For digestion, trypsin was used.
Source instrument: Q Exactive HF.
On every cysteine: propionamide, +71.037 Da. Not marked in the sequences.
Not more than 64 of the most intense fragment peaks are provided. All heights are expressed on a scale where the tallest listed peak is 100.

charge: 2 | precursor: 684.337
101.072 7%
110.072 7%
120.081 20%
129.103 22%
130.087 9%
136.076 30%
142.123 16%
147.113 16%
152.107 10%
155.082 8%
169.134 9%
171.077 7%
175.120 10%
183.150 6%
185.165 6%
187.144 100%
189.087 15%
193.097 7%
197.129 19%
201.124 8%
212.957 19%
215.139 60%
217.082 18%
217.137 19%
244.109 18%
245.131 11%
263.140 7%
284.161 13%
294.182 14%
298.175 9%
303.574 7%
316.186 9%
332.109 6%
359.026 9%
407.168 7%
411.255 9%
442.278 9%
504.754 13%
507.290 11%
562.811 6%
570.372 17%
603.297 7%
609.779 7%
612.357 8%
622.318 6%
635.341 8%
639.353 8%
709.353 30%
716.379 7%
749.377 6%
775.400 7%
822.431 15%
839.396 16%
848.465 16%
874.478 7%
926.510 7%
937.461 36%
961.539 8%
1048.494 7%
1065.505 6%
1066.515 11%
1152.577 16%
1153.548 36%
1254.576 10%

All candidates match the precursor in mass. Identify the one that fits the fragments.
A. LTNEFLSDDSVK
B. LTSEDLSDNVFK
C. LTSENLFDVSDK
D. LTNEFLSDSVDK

B.

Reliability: 99%
Ions assigned: y1+ at 147.113; y2+ at 294.182; y4+ at 507.290; y5+ at 622.318; y6+ at 709.353; y7+ at 822.431; y8+ at 937.461; y9+ at 1066.515; y10+ at 1153.548; y11+ at 1254.576; b2+ at 215.139; y1-H2O+ at 129.103; y1-NH3+ at 130.087; y9-H2O+ at 1048.494; b2-H2O+ at 197.129; b3-H2O+ at 284.161; a2+ at 187.144; int(TS-H2O) at 171.077; int(TS) at 189.087; int(LS) at 201.124; int(SE) at 217.082; int(SED) at 332.109; F immonium at 120.081
Looks chimeric with: GWYLYDKPLGR/2 at m/z 684.36, with y1+ at 175.120; b2+ at 244.109; b3+ at 407.168; y4+ at 442.278; y5+ at 570.372; y7+ at 848.465